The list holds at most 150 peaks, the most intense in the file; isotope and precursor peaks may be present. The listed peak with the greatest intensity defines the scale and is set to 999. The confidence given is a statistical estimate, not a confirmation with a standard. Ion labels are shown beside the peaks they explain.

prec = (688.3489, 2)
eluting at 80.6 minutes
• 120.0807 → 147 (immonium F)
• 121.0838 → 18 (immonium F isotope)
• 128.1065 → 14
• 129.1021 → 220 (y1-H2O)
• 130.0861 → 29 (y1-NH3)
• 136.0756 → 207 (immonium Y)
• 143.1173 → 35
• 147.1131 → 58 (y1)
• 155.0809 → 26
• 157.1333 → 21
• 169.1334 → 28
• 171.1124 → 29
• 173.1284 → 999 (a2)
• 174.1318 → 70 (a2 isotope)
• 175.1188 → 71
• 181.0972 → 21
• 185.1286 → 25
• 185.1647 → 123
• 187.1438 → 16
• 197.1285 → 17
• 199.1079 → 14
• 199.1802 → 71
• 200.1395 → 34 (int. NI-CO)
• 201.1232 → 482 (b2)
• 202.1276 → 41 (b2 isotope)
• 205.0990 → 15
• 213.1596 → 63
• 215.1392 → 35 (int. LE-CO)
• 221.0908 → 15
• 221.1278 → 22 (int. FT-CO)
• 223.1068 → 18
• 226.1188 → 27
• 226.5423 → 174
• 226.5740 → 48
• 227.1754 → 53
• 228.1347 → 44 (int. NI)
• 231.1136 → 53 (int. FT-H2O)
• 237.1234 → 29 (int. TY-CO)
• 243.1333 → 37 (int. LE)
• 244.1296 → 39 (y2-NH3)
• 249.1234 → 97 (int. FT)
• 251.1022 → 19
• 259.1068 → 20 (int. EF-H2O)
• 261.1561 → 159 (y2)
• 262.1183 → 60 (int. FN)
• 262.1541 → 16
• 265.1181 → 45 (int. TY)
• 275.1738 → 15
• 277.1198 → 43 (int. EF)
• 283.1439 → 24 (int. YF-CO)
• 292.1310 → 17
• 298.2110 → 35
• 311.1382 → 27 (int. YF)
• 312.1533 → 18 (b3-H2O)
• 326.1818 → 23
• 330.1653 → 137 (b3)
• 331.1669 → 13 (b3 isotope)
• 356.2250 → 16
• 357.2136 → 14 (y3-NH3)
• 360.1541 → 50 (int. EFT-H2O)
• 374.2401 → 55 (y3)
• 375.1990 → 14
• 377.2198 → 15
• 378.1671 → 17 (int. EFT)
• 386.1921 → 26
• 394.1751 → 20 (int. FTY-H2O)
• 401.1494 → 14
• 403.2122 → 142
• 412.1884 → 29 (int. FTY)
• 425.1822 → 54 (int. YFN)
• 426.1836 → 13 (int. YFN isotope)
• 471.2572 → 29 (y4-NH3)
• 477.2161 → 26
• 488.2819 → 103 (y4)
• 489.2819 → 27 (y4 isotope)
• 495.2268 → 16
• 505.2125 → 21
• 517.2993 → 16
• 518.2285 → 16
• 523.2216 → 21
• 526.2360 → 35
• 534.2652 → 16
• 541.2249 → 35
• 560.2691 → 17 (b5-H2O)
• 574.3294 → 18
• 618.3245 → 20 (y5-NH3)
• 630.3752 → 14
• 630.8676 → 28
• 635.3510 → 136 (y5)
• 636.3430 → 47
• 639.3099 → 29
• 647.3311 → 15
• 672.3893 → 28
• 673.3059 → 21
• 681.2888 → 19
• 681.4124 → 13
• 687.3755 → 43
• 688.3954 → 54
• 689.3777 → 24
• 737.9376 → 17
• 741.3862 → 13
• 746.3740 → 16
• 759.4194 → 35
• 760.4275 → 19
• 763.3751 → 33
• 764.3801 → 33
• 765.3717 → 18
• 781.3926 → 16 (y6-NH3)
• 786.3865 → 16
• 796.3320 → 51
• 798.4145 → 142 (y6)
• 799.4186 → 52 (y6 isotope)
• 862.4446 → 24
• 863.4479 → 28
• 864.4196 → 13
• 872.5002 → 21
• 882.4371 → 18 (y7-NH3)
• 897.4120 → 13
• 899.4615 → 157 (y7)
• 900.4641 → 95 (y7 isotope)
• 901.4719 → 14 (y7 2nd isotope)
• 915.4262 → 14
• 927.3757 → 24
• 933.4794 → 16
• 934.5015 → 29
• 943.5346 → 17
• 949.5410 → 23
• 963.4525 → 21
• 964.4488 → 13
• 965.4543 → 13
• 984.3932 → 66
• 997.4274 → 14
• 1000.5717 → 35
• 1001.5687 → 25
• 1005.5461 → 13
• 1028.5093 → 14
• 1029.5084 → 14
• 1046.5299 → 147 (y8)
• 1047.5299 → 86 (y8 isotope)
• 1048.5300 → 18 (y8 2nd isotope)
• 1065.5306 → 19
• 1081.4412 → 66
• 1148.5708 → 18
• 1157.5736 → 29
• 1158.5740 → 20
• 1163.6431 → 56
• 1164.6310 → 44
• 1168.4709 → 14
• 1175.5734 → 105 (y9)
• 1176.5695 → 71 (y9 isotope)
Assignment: SLEFTYFNINK, 99%
Formula: C65H94N14O19; Precursor mass error: +0.9 ppm; Protein match: histidine kinase (Ferpe_1515, H9UDJ0); Protein's organism: Fervidobacterium pennivorans; Measured neutral mass: 1374.683 Da; Residues whose order the peaks leave open: S1-L2

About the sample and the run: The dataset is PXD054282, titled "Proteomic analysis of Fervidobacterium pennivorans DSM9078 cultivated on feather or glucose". Sample: Fervidobacterium pennivorans DSM 9078. Sample conditions: strain: DSM 9078; genome: CP003260. Proteolytic enzyme: trypsin. Acquisition instrument: Orbitrap Exploris 480.